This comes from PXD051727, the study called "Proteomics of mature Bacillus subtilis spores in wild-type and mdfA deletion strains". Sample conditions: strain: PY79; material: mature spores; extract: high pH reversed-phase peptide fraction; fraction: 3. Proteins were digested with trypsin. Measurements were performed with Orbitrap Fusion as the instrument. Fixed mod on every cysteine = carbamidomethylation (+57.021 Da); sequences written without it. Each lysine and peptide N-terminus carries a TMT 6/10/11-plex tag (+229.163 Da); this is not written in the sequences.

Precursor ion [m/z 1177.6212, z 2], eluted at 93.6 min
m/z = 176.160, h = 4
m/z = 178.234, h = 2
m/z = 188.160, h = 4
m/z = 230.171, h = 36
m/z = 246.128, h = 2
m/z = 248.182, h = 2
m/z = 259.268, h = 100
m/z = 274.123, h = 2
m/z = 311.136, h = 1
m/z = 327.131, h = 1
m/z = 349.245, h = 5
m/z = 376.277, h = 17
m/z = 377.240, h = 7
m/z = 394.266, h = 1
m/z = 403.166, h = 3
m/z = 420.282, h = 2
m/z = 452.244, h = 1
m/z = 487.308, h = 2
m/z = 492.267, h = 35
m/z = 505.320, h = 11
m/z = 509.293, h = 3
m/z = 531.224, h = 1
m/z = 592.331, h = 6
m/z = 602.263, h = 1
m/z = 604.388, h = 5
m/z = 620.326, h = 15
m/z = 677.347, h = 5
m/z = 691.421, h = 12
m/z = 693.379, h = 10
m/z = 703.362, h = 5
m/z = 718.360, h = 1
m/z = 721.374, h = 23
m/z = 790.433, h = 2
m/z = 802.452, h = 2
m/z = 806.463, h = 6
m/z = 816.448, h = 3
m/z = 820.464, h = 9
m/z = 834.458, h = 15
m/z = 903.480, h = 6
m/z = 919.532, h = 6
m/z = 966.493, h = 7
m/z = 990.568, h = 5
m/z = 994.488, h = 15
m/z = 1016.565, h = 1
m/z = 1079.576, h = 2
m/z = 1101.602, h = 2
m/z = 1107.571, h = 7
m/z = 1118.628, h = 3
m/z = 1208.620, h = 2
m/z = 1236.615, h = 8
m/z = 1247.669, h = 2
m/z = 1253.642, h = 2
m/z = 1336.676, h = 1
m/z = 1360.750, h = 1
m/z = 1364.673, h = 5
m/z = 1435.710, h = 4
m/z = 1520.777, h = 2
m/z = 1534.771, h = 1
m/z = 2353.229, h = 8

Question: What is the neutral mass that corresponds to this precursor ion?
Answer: (m/z − 1.00728) × 2 = 2353.228 Da.

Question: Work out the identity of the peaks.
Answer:
230.17  cleaved tag
492.27  b2
721.37  b4
376.28  y1
834.46  b5
994.49  b6
620.33  b3
691.42  y4
505.32  y2
693.38  a4
820.46  y5
1236.62  b8
377.24  b1
1107.57  b7
966.49  a6
806.46  a5
919.53  y6
592.33  a3
703.36  b4-H2O
990.57  y7
349.25  a1
604.39  y3
1364.67  b9
1435.71  b10
816.45  b5-H2O
1118.63  y8
403.17  internal CLE
1247.67  y9
274.12  internal IC
802.45  y5-H2O
1079.58  a7
1101.60  y8-NH3
246.13  internal IC-CO
487.31  y2-H2O
1208.62  a8
1520.78  y11
1360.75  y10
1534.77  b11
1336.68  a9
531.22  internal CLEQ

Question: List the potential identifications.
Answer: FDQTICLEQAVESVEK (confidence 0.99)

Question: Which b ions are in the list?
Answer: b1, b2, b3, b4, b5, b6, b7, b8, b9, b10 and b11.

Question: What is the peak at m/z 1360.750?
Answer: The m/z 1360.750 peak is y10, meaning the last 10 residues (LEQAVESVEK), charge 1+.